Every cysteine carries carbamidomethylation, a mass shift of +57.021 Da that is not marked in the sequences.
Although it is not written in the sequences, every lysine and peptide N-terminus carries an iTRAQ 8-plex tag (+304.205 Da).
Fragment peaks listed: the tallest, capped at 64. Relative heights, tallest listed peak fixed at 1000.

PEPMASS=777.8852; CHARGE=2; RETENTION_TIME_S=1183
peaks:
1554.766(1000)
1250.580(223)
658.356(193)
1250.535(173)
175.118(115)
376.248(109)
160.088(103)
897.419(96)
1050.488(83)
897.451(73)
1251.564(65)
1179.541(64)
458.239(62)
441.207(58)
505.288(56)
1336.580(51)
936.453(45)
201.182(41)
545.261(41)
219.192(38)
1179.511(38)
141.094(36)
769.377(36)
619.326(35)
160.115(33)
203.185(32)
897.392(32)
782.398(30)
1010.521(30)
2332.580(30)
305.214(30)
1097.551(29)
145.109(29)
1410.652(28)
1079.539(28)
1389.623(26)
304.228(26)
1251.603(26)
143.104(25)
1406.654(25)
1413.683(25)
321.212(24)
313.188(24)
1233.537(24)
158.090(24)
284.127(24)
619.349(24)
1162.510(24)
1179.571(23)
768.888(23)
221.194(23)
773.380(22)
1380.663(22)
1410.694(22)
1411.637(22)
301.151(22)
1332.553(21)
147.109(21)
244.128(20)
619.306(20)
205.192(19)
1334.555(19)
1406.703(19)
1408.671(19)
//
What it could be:
- AENYDISPADR (very high)
PTMs: only the fixed ones | Molecular formula: C59[13C]7H103N18[15N]O24 | Calculated mass: 1553.7629 Da | Error: -4.5 ppm | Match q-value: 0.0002 | Taxon: Mus musculus | Observed mass: 1553.756 Da | Order taken from the database: P8-D10
Ion assignments:
- y1, 175.118
- y4, 458.239
- y5, 545.261
- y6, 658.356
- y7, 773.380
- y8, 936.453
- y9, 1050.488
- y10, 1179.541
- b1, 376.248
- b2, 505.288
- b3, 619.326
- b4, 782.398
- b5, 897.419
- b6, 1010.521
- b7, 1097.551
- b10, 1380.663
- y1-NH3, 158.090
- y4-NH3, 441.207
- y10-NH3, 1162.510
- b7-H2O, 1079.539
- precursor-H2O++, 768.888
- precursor-NH3++, 769.377
- precursor, 1554.766
- internal-PAD, 284.127
- tag ion, 305.214

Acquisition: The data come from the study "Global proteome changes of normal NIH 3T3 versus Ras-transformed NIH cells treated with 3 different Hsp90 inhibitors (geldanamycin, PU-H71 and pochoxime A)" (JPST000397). The sample is from Mus musculus. Recorded for this sample: material: cultured fibroblast cells; time: 24 h treatment; medium: DMEM with 10% fetal bovine serum; mixed in run: normal NIH-3T3 and Ras-transformed NIH-3T3 cells treated with vehicle (DMSO), geldanamycin, PU-H71 or pochoxime A. Peptides were generated by digestion with trypsin. Mass spectrometer used: TripleTOF 5600.